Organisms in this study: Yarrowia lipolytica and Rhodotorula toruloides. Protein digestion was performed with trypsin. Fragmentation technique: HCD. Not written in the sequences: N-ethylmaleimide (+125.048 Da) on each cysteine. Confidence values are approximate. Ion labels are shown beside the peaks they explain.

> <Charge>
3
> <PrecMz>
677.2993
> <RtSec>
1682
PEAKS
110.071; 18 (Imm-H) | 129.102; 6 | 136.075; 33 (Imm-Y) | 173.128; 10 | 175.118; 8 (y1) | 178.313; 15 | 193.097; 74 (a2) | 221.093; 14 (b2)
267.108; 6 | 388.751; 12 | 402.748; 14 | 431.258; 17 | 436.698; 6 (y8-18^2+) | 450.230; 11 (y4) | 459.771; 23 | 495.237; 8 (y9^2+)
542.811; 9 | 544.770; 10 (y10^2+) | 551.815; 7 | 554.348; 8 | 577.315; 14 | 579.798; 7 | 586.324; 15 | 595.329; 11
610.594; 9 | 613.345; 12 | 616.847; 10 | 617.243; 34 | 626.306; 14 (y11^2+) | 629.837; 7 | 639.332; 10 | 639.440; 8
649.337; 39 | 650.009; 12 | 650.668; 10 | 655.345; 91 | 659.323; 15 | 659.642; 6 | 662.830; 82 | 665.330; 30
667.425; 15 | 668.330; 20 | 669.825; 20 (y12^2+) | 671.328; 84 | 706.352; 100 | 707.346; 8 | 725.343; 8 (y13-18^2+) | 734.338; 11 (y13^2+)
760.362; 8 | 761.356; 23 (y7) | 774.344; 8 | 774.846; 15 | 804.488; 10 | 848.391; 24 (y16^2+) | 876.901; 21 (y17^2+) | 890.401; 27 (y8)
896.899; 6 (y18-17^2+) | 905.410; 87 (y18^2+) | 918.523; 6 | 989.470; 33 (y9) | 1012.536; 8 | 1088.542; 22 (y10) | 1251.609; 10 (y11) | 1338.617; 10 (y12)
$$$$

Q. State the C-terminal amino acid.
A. That is arginine (R).

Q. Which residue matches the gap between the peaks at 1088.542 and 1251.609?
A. A residue mass of 163.063, that of tyrosine (Y), matches the observed gap of 163.067.

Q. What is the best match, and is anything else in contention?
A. GYGGGGNESYVVESSHSSTR [secure]

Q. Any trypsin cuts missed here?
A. No, none.

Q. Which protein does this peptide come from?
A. RHTO0S03e05028g1_1 (RHTO0S_03e05028g, A0A061AS22, Rhodotorula toruloides), residues 116 to 135 (shared; other genes: 1).